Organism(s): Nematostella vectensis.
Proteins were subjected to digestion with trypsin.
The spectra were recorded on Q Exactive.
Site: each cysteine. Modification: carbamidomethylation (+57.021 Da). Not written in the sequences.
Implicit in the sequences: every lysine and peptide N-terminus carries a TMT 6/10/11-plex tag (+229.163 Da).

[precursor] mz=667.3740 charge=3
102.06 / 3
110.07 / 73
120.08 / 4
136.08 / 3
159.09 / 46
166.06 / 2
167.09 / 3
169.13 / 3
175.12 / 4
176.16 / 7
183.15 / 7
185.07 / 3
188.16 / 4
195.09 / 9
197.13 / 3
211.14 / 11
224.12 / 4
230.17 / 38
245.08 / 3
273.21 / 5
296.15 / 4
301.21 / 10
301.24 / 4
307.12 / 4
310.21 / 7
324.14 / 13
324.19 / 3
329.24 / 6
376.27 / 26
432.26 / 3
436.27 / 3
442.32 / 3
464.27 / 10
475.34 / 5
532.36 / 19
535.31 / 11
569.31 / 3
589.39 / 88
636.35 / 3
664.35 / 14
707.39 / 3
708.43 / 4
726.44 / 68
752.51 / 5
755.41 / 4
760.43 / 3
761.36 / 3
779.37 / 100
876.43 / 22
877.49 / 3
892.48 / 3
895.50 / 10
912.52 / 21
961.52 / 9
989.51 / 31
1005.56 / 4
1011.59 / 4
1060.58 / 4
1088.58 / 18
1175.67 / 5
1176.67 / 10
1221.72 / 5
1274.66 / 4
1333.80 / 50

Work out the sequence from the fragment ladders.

The precursor sits at m/z 667.3740 with charge 3+, so the neutral mass is 1999.100 Da.

Stepping through the y ions from the C-terminus, beginning from water plus a proton (19.018):
y1 376.27: +357.25 = K(+229.16)
y2 475.34: +99.07 = V
y3 532.36: +57.02 = G
y4 589.39: +57.03 = G
y5 726.44: +137.05 = H
y6 912.52: +186.08 = W
y7 1011.59: +99.07 = V
y9 1221.72: +210.13 = a gap that may be L/I + P (this step gives no order)
Last y ion to whole peptide (MH+): 778.39 = an unassigned stretch

Beginning at a proton (1.007), read the b ions from the N-terminus:
b1 301.21: +300.20 = A with the terminal +229.16
b2 464.27: +163.06 = Y
b3 535.31: +71.04 = A
b4 664.35: +129.04 = E
b5 779.37: +115.02 = D
b6 876.43: +97.06 = P
b7 989.51: +113.08 = L/I
b8 1088.58: +99.07 = V
b9 1274.66: +186.08 = W

The spectrum matches AYAEDPLVWHGGVK, whose calculated mass is 1999.093 Da. The mass differences alone cannot distinguish L from I.

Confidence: secure, 99%
Fragment assignments: 102.06 immonium E | 110.07 immonium H | 136.08 immonium Y | 159.09 immonium W | 167.09 internal HG-28 | 183.15 internal PL-28 | 195.09 internal HG | 211.14 internal PL | 230.17 cleaved tag | 245.08 internal ED | 273.21 a1 | 296.15 internal WH-28 | 301.21 b1 | 310.21 internal PLV | 324.14 internal WH | 376.27 y1 | 436.27 a2 | 464.27 b2 | 475.34 y2 | 532.36 y3 | 535.31 b3 | 589.39 y4 | 636.35 a4 | 664.35 b4 | 726.44 y5 | 761.36 b5-18 | 779.37 b5 | 876.43 b6 | 895.50 y6-17 | 912.52 y6 | 961.52 a7 | 989.51 b7 | 1011.59 y7 | 1060.58 a8 | 1088.58 b8 | 1221.72 y9 | 1274.66 b9